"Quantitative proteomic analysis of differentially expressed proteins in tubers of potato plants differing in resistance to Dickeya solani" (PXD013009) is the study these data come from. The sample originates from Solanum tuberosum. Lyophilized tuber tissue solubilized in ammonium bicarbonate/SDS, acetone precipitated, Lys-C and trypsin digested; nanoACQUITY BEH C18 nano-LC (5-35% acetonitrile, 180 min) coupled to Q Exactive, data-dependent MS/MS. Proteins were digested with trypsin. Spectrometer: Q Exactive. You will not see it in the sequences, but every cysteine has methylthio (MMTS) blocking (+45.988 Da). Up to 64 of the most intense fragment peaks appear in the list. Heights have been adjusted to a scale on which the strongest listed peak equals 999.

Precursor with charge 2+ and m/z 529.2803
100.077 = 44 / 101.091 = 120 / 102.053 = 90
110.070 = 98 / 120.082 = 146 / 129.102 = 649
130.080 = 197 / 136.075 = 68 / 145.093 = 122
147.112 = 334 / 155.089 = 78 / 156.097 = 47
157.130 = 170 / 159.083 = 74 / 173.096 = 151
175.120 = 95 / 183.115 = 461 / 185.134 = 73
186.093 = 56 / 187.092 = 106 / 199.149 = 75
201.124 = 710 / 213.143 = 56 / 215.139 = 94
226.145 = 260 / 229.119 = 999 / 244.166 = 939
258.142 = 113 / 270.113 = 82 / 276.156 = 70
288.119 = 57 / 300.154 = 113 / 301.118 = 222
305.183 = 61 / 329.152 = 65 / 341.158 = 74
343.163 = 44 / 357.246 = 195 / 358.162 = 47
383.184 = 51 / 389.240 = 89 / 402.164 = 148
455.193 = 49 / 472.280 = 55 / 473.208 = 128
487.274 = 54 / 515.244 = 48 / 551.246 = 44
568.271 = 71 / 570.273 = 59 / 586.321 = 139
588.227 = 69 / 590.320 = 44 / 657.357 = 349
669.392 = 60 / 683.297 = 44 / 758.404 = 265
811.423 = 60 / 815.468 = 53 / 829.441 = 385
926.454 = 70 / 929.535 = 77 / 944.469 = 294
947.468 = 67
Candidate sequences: {"LDATANDLPK": "80%", "LDATANDIPK": "20%"}
Mass alone cannot separate the I and L versions.
Explained peaks (first sequence):
100.077 = 44 n/a / 101.091 = 120 n/a / 102.053 = 90 n/a
110.070 = 98 n/a / 120.082 = 146 n/a / 129.102 = 649 y1-18
130.080 = 197 n/a / 136.075 = 68 n/a / 145.093 = 122 n/a
147.112 = 334 y1 / 155.089 = 78 n/a / 156.097 = 47 n/a
157.130 = 170 n/a / 159.083 = 74 n/a / 173.096 = 151 n/a
175.120 = 95 n/a / 183.115 = 461 n/a / 185.134 = 73 n/a
186.093 = 56 n/a / 187.092 = 106 n/a / 199.149 = 75 n/a
201.124 = 710 a2 / 213.143 = 56 n/a / 215.139 = 94 n/a
226.145 = 260 n/a / 229.119 = 999 b2 / 244.166 = 939 y2
258.142 = 113 n/a / 270.113 = 82 n/a / 276.156 = 70 n/a
288.119 = 57 int. DAT / 300.154 = 113 b3 / 301.118 = 222 n/a
305.183 = 61 n/a / 329.152 = 65 n/a / 341.158 = 74 n/a
343.163 = 44 int. NDL / 357.246 = 195 y3 / 358.162 = 47 n/a
383.184 = 51 n/a / 389.240 = 89 n/a / 402.164 = 148 int. TAND
455.193 = 49 n/a / 472.280 = 55 y4 / 473.208 = 128 n/a
487.274 = 54 n/a / 515.244 = 48 n/a / 551.246 = 44 n/a
568.271 = 71 b6-18 / 570.273 = 59 n/a / 586.321 = 139 y5
588.227 = 69 n/a / 590.320 = 44 n/a / 657.357 = 349 y6
669.392 = 60 n/a / 683.297 = 44 b7-18 / 758.404 = 265 y7
811.423 = 60 y8-18 / 815.468 = 53 n/a / 829.441 = 385 y8
926.454 = 70 y9-18 / 929.535 = 77 n/a / 944.469 = 294 y9
947.468 = 67 n/a